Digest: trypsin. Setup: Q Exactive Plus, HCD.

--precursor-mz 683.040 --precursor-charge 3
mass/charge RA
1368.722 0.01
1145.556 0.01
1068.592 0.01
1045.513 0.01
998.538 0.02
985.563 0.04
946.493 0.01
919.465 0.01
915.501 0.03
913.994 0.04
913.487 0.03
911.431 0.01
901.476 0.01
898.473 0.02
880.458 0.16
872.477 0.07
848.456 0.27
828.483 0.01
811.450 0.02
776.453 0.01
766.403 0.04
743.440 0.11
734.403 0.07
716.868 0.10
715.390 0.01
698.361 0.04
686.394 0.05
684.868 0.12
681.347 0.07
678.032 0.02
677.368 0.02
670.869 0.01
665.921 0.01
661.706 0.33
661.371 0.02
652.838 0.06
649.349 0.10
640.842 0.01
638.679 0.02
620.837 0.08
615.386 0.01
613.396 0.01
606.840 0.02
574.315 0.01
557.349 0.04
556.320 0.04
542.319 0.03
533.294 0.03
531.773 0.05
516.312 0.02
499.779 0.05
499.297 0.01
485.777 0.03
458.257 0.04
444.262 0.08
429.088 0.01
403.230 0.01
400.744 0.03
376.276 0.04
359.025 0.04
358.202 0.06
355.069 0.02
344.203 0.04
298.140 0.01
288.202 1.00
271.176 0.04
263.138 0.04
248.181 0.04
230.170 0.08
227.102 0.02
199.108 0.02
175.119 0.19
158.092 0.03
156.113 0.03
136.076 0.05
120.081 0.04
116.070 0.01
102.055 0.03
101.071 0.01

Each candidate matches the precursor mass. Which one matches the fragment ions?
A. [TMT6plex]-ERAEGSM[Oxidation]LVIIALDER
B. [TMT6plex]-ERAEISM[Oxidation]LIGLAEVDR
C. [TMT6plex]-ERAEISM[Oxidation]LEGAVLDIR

[TMT6plex]-ERAEISM[Oxidation]LEGAVLDIR, choice C. Match counts for b and y ions: 4 for A, 9 for B and 19 for C.

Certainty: 0.99
Marked peaks: 102.055: immonium E | 158.092: y1-NH3 | 175.119: y1 | 230.170: intact tag | 271.176: y2-NH3 | 288.202: y2 | 358.202: b4(2+) | 403.230: y3 | 458.257: b6(2+) | 516.312: y4 | 531.773: b7(2+) | 615.386: y5 | 652.838: b9(2+) | 661.706: precursor-CH4SO(3+) | 677.368: precursor-NH3(3+) | 681.347: b10(2+) | 698.361: b4-NH3 | 715.390: b4 | 716.868: b11(2+) | 743.440: y7 | 766.403: b12(2+) | 811.450: b5-NH3 | 828.483: b5 | 872.477: y8 | 880.458: b14(2+) | 898.473: b6-NH3 | 915.501: b6 | 985.563: y9 | 1045.513: b7-NH3 | 1368.722: b11-CH4SO